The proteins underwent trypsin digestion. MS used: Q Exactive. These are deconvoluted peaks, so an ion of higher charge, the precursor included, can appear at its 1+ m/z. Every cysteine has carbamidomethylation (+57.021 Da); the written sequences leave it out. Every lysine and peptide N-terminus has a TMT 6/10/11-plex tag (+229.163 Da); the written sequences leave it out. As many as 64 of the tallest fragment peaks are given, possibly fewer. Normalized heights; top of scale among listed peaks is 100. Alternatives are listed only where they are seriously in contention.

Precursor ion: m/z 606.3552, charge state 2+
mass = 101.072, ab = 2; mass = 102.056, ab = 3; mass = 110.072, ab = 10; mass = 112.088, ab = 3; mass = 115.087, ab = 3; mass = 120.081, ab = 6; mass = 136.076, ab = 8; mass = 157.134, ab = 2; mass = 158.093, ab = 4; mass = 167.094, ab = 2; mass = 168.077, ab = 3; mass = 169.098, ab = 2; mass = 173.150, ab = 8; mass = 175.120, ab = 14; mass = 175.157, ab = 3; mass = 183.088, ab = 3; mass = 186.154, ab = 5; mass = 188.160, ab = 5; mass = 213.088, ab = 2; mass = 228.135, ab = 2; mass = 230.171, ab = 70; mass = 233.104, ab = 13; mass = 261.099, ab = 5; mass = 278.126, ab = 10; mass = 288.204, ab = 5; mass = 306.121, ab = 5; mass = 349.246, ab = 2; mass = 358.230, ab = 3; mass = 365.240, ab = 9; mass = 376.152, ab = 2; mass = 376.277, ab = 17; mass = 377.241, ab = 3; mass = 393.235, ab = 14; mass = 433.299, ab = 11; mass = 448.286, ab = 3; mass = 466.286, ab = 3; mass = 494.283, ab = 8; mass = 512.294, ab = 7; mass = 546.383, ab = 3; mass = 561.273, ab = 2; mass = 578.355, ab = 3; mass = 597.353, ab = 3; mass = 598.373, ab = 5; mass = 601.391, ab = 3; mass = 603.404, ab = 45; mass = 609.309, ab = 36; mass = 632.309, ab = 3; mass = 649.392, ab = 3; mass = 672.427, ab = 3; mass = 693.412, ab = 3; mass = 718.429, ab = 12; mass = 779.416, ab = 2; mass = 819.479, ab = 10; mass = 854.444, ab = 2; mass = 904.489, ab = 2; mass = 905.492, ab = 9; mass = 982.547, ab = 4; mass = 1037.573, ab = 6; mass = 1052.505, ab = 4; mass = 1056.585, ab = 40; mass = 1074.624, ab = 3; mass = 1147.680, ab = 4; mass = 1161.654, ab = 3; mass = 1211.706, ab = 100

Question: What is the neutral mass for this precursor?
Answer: The value is 1210.696 Da, the product of (m/z − 1.00728) and 2.

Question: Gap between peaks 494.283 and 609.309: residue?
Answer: Gap 115.026: asparagine (N) with deamidation, residue mass 115.027.

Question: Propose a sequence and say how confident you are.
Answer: {"YTN[Deamidated]GLGK": 0.99}

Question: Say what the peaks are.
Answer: y1 = 376.28, y2 = 433.30, y3 = 546.38, y4 = 603.40, y5 = 718.43, y6 = 819.48, b1 = 393.24, b2 = 494.28, b3 = 609.31, b5 = 779.42, a1 = 365.24, a2 = 466.29, p-H2O++ = 597.35, p = 1211.71, internal GLG = 228.14, Imm-Y = 136.08, whole tag = 230.17